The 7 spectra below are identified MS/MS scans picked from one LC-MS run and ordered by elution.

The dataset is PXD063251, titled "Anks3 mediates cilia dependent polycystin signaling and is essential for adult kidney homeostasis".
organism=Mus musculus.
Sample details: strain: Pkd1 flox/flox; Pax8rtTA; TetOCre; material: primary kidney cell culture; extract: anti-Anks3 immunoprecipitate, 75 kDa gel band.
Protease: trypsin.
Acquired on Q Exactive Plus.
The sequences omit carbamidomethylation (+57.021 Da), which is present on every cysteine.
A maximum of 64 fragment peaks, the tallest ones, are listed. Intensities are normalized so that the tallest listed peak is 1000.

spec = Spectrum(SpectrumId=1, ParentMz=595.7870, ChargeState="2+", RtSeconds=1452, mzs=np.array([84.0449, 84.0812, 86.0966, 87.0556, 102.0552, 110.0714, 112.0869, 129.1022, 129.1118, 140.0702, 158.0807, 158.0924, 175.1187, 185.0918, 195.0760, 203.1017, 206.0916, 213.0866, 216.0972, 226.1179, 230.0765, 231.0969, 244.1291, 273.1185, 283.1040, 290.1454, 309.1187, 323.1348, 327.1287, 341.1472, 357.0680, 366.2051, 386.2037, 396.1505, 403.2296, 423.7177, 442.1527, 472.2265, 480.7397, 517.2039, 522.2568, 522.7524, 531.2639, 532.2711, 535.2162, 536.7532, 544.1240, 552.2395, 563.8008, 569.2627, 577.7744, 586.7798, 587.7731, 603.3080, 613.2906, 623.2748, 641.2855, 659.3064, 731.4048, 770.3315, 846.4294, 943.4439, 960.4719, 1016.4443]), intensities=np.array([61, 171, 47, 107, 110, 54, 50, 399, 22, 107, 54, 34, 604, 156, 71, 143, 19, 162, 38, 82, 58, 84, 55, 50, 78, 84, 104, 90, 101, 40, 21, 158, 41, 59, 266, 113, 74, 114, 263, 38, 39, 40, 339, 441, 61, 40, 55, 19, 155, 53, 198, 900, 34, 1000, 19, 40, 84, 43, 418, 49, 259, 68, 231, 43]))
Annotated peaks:
  175.1187 y1
  290.1454 y2
  403.2296 y3
  532.2711 y4
  603.3080 y5
  731.4048 y6
  366.2051 y6++
  846.4294 y7
  423.7177 y7++
  960.4719 y8
  480.7397 y8++
  531.2639 y9++
  231.0969 b2
  1016.4443 b9
  158.0924 y1-NH3
  273.1185 y2-NH3
  386.2037 y3-NH3
  943.4439 y8-NH3
  472.2265 y8-NH3++
  522.2568 y9-H2O++
  522.7524 y9-NH3++
  213.0866 b2-H2O
  327.1287 b3-H2O
  442.1527 b4-H2O
  641.2855 b6-H2O
  770.3315 b7-H2O
  102.0552 a1
  203.1017 a2
  586.7798 prec-H2O++
  216.0972 internal TN
  230.0765 internal ND
  244.1291 internal DK
  84.0449 immonium E-H2O
  84.0812 immonium K-NH3
  86.0966 immonium L/I
  87.0556 immonium N
  112.0869 immonium R-NH3
  129.1118 immonium R
Interpretation: ETNDKAELDR - very high, 99%
PTMs: none
Matched intensity: 77%
Protein match: Protein Red (Ik, Q9Z1M8)
Protein positions: 521-530
Taxon: Mus musculus

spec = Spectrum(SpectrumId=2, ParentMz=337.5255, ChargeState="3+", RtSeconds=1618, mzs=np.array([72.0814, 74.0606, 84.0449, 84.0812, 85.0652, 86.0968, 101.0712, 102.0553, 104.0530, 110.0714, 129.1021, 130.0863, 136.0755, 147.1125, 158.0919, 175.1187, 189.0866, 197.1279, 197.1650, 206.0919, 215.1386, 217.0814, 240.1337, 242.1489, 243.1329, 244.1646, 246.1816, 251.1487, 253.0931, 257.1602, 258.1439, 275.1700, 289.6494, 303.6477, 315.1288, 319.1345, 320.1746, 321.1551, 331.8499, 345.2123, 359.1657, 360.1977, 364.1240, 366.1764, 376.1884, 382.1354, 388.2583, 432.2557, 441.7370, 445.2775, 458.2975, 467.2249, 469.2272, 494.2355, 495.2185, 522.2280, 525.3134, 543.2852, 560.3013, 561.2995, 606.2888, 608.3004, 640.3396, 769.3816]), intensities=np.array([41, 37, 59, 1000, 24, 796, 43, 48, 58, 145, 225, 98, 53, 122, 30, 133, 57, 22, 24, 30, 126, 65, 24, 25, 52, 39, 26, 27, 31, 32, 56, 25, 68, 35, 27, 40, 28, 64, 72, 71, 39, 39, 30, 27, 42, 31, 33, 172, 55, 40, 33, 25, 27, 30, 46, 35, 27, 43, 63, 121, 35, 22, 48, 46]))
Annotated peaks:
  147.1125 y1
  74.0606 y1++
  275.1700 y2
  388.2583 y3
  525.3134 y4
  640.3396 y5
  769.3816 y6
  441.7370 y7++
  129.1021 y1-H2O
  130.0863 y1-NH3
  257.1602 y2-H2O
  258.1439 y2-NH3
  376.1884 y6-H2O++
  469.2272 b4-NH3
  606.2888 b5-NH3
  303.6477 b5-NH3++
  331.8499 prec-NH3+++
  364.1240 internal EDH-H2O
  366.1764 internal DHL
  382.1354 internal EDH
  494.2355 internal DHLQ
  495.2185 internal LEDH
  84.0449 immonium E-H2O
  84.0812 immonium K-NH3
  86.0968 immonium L/I
  101.0712 immonium Q
  102.0553 immonium E
  110.0714 immonium H
Interpretation: KLEDHLQK - very high, 99%
PTMs: none
Matched intensity: 64%
Protein match: Protein Hook homolog 2 (Hook2, Q7TMK6)
Protein positions: 540-547
Taxon: Mus musculus

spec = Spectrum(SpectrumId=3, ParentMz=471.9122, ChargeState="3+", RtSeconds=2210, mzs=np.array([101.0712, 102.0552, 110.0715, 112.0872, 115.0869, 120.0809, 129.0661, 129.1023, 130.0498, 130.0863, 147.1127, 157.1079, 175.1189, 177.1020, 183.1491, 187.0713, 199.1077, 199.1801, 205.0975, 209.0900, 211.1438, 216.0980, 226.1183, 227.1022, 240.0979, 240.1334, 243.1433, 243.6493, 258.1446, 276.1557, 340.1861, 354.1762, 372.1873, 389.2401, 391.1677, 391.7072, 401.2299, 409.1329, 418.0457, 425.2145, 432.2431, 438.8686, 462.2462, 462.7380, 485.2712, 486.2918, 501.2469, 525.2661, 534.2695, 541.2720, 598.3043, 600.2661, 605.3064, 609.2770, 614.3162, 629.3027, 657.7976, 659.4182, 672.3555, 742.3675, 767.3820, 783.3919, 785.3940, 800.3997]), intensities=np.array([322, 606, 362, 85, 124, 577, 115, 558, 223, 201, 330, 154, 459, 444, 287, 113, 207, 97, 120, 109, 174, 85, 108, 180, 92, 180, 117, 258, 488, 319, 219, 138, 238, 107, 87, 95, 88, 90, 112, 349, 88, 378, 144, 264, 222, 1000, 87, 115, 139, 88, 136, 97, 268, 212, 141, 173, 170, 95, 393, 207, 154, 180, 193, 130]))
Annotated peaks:
  147.1127 y1
  276.1557 y2
  389.2401 y3
  486.2918 y4
  243.6493 y4++
  672.3555 y6
  243.1433 b2
  372.1873 b3
  485.2712 b4
  614.3162 b5
  742.3675 b6
  129.1023 y1-H2O
  130.0863 y1-NH3
  258.1446 y2-H2O
  598.3043 y5-NH3
  783.3919 y7-NH3
  391.7072 y7-H2O++
  226.1183 b2-NH3
  354.1762 b3-H2O
  340.1861 internal EPI
  101.0712 immonium Q
  102.0552 immonium E
Interpretation: NKELEQGEPIEK - very high, 99%
PTMs: none
Matched intensity: 45%
Protein match: Fermitin family homolog 1 (Fermt1, P59113)
Protein positions: 406-417
Taxon: Mus musculus

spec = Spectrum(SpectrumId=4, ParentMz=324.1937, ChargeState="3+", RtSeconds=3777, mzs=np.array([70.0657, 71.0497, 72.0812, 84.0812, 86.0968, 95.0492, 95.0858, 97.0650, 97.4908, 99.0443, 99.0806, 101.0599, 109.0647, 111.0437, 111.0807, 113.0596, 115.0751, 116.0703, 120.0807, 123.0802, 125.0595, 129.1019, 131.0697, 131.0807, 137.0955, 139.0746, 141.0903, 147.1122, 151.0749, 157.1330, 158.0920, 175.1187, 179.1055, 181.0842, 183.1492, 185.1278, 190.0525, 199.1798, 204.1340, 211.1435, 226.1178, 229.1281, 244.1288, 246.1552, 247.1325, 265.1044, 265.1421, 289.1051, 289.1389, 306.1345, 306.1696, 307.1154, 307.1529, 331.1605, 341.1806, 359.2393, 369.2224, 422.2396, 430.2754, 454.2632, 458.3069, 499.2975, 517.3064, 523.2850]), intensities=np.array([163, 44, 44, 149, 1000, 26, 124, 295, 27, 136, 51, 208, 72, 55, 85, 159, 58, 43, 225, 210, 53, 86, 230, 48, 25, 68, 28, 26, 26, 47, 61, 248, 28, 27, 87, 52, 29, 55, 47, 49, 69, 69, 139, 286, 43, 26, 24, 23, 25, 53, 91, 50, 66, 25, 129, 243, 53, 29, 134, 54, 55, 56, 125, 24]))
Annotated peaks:
  175.1187 y1
  246.1552 y2
  359.2393 y3
  430.2754 y4
  517.3064 y5
  244.1288 b2
  341.1806 b3
  454.2632 b4
  158.0920 y1-NH3
  229.1281 y2-NH3
  499.2975 y5-H2O
  226.1178 b2-H2O
  523.2850 b5-H2O
  157.1330 internal AL-CO
  183.1492 internal PL-CO
  185.1278 internal AL
  211.1435 internal PL
  70.0657 immonium P
  84.0812 immonium K-NH3
  86.0968 immonium L/I
Interpretation: KDPLSALAR - very high, 99%
PTMs: none
Matched intensity: 50%
Protein match: Cytospin-A (Specc1l, Q2KN98)
Protein positions: 1000-1008
Taxon: Mus musculus

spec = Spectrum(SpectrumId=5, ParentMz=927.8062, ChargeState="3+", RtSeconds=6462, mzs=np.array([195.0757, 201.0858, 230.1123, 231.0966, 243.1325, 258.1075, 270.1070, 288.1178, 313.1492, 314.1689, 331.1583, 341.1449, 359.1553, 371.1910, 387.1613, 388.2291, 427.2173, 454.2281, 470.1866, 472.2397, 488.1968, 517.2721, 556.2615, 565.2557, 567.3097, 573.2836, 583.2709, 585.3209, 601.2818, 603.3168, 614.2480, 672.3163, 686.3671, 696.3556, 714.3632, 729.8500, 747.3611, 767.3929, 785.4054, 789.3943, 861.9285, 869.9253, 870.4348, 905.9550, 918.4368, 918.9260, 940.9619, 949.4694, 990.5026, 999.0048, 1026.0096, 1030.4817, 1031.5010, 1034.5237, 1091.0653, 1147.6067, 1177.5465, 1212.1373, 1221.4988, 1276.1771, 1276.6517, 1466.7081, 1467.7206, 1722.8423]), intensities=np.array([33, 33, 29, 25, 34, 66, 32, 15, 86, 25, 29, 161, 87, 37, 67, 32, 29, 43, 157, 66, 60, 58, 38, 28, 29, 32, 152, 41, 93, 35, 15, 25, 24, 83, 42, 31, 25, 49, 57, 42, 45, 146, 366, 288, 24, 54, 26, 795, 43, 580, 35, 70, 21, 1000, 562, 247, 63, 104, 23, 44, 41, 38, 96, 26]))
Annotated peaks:
  388.2291 y3
  517.2721 y4
  747.3611 y6
  1030.4817 y9
  729.8500 y13++
  870.4348 y16++
  905.9550 y17++
  949.4694 y18++
  999.0048 y19++
  1034.5237 y20++
  1091.0653 y21++
  1147.6067 y22++
  1212.1373 y23++
  231.0966 b2
  288.1178 b3
  359.1553 b4
  488.1968 b5
  601.2818 b6
  714.3632 b7
  785.4054 b8
  1722.8423 y16-NH3
  861.9285 y16-NH3++
  940.9619 y18-NH3++
  1026.0096 y20-NH3++
  270.1070 b3-H2O
  341.1449 b4-H2O
  470.1866 b5-H2O
  583.2709 b6-H2O
  696.3556 b7-H2O
  767.3929 b8-H2O
  331.1583 a4
  573.2836 a6
  686.3671 a7
  201.0858 internal AE
  230.1123 internal TGA
  243.1325 internal EL
  258.1075 internal GAE
  314.1689 internal AEL
  371.1910 internal GAEL
Interpretation: ETGAELLAVSAPALQGSRPGETEENVR - very high, 99%
PTMs: none
Matched intensity: 83%
Protein match: ATPase family gene 2 protein homolog B (Afg2b, A0A7N9VSG0)
Protein positions: 250-276
Taxon: Mus musculus

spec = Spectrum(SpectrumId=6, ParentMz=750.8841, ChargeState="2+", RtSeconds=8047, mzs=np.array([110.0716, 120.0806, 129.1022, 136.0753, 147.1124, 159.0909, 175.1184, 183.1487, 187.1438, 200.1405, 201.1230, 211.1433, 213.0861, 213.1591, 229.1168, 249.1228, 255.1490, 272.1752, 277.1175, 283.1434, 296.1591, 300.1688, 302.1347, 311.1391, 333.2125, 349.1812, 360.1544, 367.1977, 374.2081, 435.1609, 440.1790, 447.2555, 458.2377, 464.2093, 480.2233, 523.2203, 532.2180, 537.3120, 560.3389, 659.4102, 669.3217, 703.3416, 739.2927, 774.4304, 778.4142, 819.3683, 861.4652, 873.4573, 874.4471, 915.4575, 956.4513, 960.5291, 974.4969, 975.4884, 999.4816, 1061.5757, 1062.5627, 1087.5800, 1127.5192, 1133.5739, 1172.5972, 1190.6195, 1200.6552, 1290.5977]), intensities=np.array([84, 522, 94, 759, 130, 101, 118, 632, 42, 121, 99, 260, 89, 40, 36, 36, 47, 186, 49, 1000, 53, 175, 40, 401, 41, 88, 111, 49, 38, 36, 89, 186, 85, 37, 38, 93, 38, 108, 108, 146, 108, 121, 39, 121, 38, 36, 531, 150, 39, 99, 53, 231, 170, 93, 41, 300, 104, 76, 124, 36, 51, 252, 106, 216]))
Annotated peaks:
  147.1124 y1
  333.2125 y3
  447.2555 y4
  560.3389 y5
  659.4102 y6
  774.4304 y7
  861.4652 y8
  960.5291 y9
  1061.5757 y10
  1190.6195 y11
  311.1391 b2
  440.1790 b3
  129.1022 y1-H2O
  1172.5972 y11-H2O
  523.2203 b4-H2O
  283.1434 a2
  201.1230 internal TV
  213.1591 internal VL
  249.1228 internal FE-CO
  277.1175 internal FE
  302.1347 internal VSD
  120.0806 immonium F
  136.0753 immonium Y
Interpretation: YFETVSDVLNSVK - very high, 99%
PTMs: none
Matched intensity: 56%
Protein match: Conserved oligomeric Golgi complex subunit 2 (Cog2, Q921L5)
Protein positions: 638-650
Taxon: Mus musculus

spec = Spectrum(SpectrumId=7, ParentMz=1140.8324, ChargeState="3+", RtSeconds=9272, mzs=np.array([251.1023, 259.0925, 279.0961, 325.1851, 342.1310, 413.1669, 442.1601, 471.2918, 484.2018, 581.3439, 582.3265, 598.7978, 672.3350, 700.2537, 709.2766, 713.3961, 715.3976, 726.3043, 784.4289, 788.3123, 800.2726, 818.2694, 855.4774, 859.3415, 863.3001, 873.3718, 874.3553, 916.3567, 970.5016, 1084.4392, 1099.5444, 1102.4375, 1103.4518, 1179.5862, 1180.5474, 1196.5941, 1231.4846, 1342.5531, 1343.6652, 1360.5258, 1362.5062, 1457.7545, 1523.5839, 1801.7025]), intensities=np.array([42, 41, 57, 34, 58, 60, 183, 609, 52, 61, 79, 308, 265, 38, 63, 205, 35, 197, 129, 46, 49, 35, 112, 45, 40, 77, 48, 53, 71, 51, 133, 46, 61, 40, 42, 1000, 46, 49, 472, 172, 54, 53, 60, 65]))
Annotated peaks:
  471.2918 y4
  713.3961 y6
  784.4289 y7
  855.4774 y8
  970.5016 y9
  1099.5444 y10
  1196.5941 y11
  598.7978 y11++
  1343.6652 y12
  672.3350 y12++
  788.3123 b8
  859.3415 b9
  916.3567 b10
  1102.4375 b11
  1231.4846 b12
  1360.5258 b13
  1523.5839 b14
  1801.7025 b16
  582.3265 y5-NH3
  1179.5862 y11-NH3
  1084.4392 b11-H2O
  251.1023 internal YD-CO
  259.0925 internal EE
  279.0961 internal YD
  325.1851 internal PNL
  342.1310 internal PED
  413.1669 internal PEDA
  442.1601 internal YYD
  484.2018 internal PEDAA
Interpretation: VQADDGSDAGWEEYYDYIFPEDAANQPNLK - very high, 99%
PTMs: none
Matched intensity: 83%
Protein match: Crooked neck-like protein 1 (Crnkl1, P63154)
Protein positions: 627-656
Taxon: Mus musculus